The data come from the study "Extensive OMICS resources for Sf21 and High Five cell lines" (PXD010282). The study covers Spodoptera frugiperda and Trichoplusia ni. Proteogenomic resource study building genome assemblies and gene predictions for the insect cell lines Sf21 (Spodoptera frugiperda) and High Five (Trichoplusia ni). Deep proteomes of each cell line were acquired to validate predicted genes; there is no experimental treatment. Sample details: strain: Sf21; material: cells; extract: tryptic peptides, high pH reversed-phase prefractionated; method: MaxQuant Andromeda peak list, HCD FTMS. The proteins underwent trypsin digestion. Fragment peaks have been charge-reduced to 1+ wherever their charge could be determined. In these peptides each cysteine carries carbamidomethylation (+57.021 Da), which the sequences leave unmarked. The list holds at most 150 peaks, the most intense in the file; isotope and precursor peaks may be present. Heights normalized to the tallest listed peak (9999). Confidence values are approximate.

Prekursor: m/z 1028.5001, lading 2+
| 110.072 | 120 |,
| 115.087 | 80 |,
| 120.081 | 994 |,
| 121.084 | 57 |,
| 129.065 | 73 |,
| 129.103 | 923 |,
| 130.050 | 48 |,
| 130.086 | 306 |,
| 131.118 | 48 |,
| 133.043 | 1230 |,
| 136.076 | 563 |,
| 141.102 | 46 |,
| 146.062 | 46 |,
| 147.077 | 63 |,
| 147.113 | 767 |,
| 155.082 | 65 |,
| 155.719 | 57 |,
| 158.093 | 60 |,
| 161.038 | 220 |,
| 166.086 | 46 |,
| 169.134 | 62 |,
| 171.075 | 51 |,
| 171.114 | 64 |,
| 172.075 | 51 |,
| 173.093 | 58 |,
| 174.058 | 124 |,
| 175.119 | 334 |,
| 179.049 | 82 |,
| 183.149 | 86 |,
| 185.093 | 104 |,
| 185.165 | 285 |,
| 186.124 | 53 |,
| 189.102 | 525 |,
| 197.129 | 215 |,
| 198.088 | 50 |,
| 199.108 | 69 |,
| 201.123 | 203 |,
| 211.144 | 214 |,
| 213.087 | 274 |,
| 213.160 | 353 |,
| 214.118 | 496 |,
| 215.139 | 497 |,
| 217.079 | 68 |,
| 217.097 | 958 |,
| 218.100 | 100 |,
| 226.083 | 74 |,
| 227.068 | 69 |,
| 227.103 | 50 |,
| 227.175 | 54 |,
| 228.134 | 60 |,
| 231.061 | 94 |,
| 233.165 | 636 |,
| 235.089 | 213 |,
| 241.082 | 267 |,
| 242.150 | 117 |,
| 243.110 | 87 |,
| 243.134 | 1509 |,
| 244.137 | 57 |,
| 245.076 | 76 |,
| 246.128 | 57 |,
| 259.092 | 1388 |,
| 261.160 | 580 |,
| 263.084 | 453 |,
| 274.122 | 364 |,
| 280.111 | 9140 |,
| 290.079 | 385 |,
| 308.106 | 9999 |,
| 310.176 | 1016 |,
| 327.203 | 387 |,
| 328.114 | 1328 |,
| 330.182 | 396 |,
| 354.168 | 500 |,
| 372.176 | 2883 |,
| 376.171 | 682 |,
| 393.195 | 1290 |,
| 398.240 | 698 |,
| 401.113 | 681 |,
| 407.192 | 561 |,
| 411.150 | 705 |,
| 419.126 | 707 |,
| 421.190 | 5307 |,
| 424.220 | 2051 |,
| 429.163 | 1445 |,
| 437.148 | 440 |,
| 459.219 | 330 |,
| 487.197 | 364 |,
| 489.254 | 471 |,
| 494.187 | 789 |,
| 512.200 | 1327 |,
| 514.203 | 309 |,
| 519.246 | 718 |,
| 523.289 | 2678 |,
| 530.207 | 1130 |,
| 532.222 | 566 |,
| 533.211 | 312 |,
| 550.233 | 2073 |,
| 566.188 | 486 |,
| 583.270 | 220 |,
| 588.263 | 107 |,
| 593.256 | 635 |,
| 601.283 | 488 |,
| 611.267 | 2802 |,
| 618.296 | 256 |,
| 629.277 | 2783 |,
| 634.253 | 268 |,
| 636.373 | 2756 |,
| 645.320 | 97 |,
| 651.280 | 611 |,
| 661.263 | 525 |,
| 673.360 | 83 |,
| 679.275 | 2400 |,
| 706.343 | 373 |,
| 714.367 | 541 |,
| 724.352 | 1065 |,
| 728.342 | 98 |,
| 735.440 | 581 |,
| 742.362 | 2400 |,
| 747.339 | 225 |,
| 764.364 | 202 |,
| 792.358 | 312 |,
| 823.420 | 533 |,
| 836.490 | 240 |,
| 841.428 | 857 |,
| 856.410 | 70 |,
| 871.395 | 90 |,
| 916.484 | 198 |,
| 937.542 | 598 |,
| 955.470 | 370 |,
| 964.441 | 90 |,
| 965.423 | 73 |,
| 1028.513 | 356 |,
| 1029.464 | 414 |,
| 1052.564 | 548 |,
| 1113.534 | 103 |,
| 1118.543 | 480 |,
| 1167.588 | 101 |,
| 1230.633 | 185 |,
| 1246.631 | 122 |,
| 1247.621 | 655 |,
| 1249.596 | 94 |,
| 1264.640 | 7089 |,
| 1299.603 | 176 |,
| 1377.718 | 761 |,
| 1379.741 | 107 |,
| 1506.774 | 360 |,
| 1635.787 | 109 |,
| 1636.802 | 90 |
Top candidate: CFIEEIPDDTTVIVNYK (confidence 99%)
PTMs: only the fixed ones
Elemental formula: C92H142N20O31S
Monoisotopic mass: 2054.9871 Da
Observed mass: 2054.986 Da
Order taken from the database: C1-F2
Peak identities:
* 147.113 = y1
* 310.176 = y2
* 424.220 = y3
* 523.289 = y4
* 636.373 = y5
* 735.440 = y6
* 836.490 = y7
* 937.542 = y8
* 1052.564 = y9
* 1167.588 = y10
* 1264.640 = y11
* 1377.718 = y12
* 1506.774 = y13
* 308.106 = b2
* 421.190 = b3
* 550.233 = b4
* 679.275 = b5
* 792.358 = b6
* 129.103 = y1-H2O
* 130.086 = y1-NH3
* 407.192 = y3-NH3
* 1246.631 = y11-H2O
* 1247.621 = y11-NH3
* 532.222 = b4-H2O
* 661.263 = b5-H2O
* 871.395 = b7-H2O
* 133.043 = a1
* 280.111 = a2
* 393.195 = a3
* 651.280 = a5
* 764.364 = a6
* 183.149 = internal IP-CO
* 185.093 = internal PD-CO
* 185.165 = internal VI-CO
* 186.124 = internal VN-CO
* 201.123 = internal TV
* 211.144 = internal IP
* 213.087 = internal PD
* 213.160 = internal VI
* 214.118 = internal VN
* 215.139 = internal IE-CO
* 231.061 = internal DD
* 233.165 = internal FI-CO
* 241.082 = internal EE-H2O
* 243.134 = internal IE
* 259.092 = internal EE
* 261.160 = internal FI
* 327.203 = internal IVN
* 328.114 = internal PDD
* 354.168 = internal IEE-H2O
* 372.176 = internal IEE
* 429.163 = internal PDDT
* 519.246 = internal FIEE
* 530.207 = internal PDDTT
* 629.277 = internal PDDTTV
* 120.081 = Imm-F
* 136.076 = Imm-Y
* 121.084 = Imm-F M+1
* 244.137 = internal IE M+1